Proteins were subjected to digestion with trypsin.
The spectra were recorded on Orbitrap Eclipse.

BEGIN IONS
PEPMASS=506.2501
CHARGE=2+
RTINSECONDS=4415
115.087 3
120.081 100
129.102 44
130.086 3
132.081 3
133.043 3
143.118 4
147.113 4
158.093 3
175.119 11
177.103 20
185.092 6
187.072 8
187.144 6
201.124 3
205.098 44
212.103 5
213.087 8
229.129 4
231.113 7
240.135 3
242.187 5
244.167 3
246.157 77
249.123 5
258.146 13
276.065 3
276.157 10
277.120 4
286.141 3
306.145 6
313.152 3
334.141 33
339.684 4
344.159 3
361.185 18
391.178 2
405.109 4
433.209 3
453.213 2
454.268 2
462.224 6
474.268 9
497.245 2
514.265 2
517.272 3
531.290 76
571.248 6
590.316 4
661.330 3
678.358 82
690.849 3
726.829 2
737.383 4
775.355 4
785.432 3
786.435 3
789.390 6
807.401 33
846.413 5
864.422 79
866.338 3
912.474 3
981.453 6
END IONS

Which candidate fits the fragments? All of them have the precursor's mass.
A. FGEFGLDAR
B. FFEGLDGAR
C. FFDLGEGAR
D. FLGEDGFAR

FGEFGLDAR (A). b and y ions with a match: 11 for A, 4 for B, 3 for C and 3 for D.

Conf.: confident
Fragment assignments: 120.081: imm(F), 158.093: y1-NH3, 175.119: y1, 177.103: a2, 187.072: internal GE, 205.098: b2, 229.129: y2-NH3, 246.157: y2, 249.123: internal EF-CO, 277.120: internal EF, 286.141: internal GLD, 306.145: a3, 334.141: b3, 339.684: y6 2+, 344.159: y3-NH3, 361.185: y3, 433.209: internal FGLD, 474.268: y4, 497.245: parent-H2O 2+, 514.265: y5-NH3, 531.290: y5, 661.330: y6-NH3, 678.358: y6, 789.390: y7-H2O, 807.401: y7, 846.413: y8-H2O, 864.422: y8